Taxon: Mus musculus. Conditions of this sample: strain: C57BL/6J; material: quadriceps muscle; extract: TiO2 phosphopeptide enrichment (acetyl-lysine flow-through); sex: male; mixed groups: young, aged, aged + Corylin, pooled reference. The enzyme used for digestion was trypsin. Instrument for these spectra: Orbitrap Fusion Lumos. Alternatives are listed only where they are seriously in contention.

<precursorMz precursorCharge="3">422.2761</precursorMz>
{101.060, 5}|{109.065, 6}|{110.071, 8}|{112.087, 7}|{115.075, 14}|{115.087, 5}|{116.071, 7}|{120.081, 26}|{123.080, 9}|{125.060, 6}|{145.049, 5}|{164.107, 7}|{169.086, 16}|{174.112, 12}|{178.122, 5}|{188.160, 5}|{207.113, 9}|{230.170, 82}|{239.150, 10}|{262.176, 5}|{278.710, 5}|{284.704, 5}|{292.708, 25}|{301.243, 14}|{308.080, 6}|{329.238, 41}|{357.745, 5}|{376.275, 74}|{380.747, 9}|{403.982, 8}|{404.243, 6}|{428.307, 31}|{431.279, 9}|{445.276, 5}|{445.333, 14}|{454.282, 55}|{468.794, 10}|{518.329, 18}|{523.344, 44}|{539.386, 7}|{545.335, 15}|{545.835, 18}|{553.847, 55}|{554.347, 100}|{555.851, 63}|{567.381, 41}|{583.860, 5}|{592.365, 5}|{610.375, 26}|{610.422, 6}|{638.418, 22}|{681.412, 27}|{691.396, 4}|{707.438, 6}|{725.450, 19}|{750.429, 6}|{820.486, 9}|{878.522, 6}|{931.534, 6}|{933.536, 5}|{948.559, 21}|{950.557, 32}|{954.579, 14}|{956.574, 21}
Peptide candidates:
#1 (+229.16)-VVRASFK(+229.16) (prob. 0.99)
Molecular formula: C53[13C]8H103N13[15N]2O13
Theoretical neutral mass: 1263.8069 Da
Error: -0.3 ppm
Cleavages seen: 6 of 6
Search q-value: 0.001
Ion assignments:
| m/z | ion |
|---|---|
| 112.087 | R-NH3 immonium |
| 120.081 | F immonium |
| 230.170 | whole tag |
| 262.176 | y(2)^2+ |
| 292.708 | b(3)^2+ |
| 301.243 | a(1) |
| 329.238 | b(1) |
| 376.275 | y(1) |
| 428.307 | b(2) |
| 445.276 | b(6)^2+ |
| 468.794 | y(6)^2+ |
| 523.344 | y(2) |
| 567.381 | b(3)-NH3 |
| 592.365 | y(3)-H2O |
| 610.375 | y(3) |
| 638.418 | b(4)-NH3 |
| 681.412 | y(4) |
| 725.450 | b(5)-NH3 |
| 820.486 | y(5)-NH3 |